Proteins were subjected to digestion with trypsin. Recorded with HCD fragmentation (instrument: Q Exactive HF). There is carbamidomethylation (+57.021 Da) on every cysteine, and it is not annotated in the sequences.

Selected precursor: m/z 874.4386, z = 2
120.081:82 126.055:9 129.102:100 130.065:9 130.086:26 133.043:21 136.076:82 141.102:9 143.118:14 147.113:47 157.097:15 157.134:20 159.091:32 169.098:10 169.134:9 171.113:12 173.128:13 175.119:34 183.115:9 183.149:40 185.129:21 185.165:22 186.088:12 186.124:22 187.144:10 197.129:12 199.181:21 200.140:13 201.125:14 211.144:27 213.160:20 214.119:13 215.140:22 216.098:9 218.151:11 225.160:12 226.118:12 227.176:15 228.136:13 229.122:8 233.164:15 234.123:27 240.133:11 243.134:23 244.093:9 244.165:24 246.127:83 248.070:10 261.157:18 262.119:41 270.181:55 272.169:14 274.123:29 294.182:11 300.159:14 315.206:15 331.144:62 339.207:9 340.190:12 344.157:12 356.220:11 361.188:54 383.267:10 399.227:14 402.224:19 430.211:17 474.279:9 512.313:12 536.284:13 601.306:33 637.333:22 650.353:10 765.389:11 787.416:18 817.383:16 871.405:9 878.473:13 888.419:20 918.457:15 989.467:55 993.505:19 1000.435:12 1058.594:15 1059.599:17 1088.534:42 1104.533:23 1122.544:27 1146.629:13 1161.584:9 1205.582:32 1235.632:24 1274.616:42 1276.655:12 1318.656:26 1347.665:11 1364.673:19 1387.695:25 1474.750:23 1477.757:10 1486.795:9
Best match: NFVLWVTATDGGTNPR [90%]
Modified residues: none | Formula: C78H118N22O24 | Mass error: -3.6 ppm | Bond coverage: 10 of 15 | Order not shown by the fragments: N1-F2, T9-D10, G11-N14
Peak labels:
imm. F 120.081
y10 989.467
b3 361.188
y12 1274.616
y11 1088.534
b2 262.119
y1 175.119
y6 601.306
imm. W 159.091
a2 234.123
y13 1387.695
y9 888.419
y8 817.383
y2 272.169
b3-NH3 344.157
internal GGT 216.098